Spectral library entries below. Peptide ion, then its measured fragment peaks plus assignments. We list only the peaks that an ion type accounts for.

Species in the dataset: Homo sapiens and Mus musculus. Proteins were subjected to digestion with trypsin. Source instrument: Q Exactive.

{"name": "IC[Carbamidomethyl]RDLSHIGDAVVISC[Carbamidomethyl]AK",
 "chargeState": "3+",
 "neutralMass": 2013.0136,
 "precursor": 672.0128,
 "msms": [[147.11,234,"y1"],[201.12,195,"y2-17"],[432.71,340,"b7-18^2"],[433.21,320,"b7-17^2"],[441.71,1000,"b7^2"],[465.21,394,"y4"],[498.25,480,"b8^2"],[578.30,338,"y5"],[584.28,609,"b10^2"],[619.80,694,"b11^2"],[669.33,615,"b12^2"],[677.36,457,"y6"],[718.86,305,"b13^2"],[719.37,387,"b13^2 M+1"],[745.36,426,"b6"],[776.42,271,"y7"],[847.46,271,"y8"],[882.42,692,"b7"],[1019.51,862,"y10"],[1132.59,200,"y11"]]}
Estimated confidence: high, 99%

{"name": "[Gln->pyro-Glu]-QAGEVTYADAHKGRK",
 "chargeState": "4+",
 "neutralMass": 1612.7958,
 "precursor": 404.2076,
 "msms": [[129.10,1000,"y1-18"],[130.09,213,"y1-17"],[136.08,815,"immonium Y"],[147.11,262,"y1"],[155.08,279,"a2"],[183.08,157,"b2"],[313.20,145,"y5^2"],[348.72,215,"y6^2"],[360.23,192,"y3"],[369.14,216,"b4"],[441.75,623,"y8^2"],[488.33,150,"y4"],[523.28,708,"y9^2"],[573.80,263,"y10^2"],[623.34,81,"y11^2"],[625.39,124,"y5"],[811.45,91,"y7"]]}
Estimated confidence: high, 99%

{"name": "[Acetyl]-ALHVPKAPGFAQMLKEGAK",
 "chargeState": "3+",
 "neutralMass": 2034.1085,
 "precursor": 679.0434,
 "msms": [[147.11,177,"y1"],[155.08,72,"internal PG"],[201.12,107,"y2-17"],[209.14,128,"internal HV-28"],[226.15,186,"internal PK"],[237.13,215,"internal HV"],[251.15,94,"internal LH"],[275.17,96,"y3"],[297.19,197,"internal PKA"],[336.20,133,"a3"],[364.20,1000,"b3"],[386.20,77,"y4-18"],[396.26,69,"internal VPKA"],[404.21,105,"y4"],[435.27,68,"a4"],[463.26,623,"b4"],[488.27,71,"y9^2"],[532.31,124,"y5"],[630.34,114,"b12^2"],[638.84,337,"y12^2"],[645.40,127,"y6"],[673.37,69,"precursor-17^3"],[674.36,176,"y13^2"],[752.40,72,"b14^2"],[759.45,100,"b7"],[776.43,208,"y7"],[786.93,615,"y15^2"],[836.46,140,"y16^2"],[836.97,158,"y16^2 M+1"],[904.49,147,"y8"],[975.53,193,"y9"],[1276.67,265,"y12"],[1347.71,87,"y13"]]}
Estimated confidence: high, 99%

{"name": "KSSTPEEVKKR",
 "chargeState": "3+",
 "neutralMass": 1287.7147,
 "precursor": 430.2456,
 "msms": [[102.06,223,"immonium E"],[175.12,326,"y1"],[216.13,193,"b2"],[265.69,240,"y4^2"],[303.21,147,"y2"],[321.21,118,"y5-18^2"],[330.21,105,"y5^2"],[424.24,118,"precursor-18^3"],[424.57,714,"precursor-17^3"],[443.26,1000,"y7^2"],[493.78,247,"y8^2"],[530.37,131,"y4"],[580.82,799,"y10^2"],[659.42,122,"y5"],[885.51,424,"y7"]]}
Estimated confidence: high, 99%

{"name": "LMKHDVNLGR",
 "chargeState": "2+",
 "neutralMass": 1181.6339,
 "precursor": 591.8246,
 "msms": [[84.08,424,"immonium K-17"],[86.10,688,"immonium L/I"],[104.05,64,"immonium M"],[110.07,349,"immonium H"],[175.12,217,"y1"],[217.14,290,"a2"],[405.71,800,"y7^2"],[459.27,77,"y4"],[461.25,102,"y8-17^2"],[469.76,560,"y8^2"],[492.28,145,"b4-18"],[535.28,320,"y9^2"],[558.33,326,"y5"],[582.81,146,"precursor-18^2"],[673.36,583,"y6"],[810.42,1000,"y7"],[938.52,262,"y8"]]}
Estimated confidence: high, 99%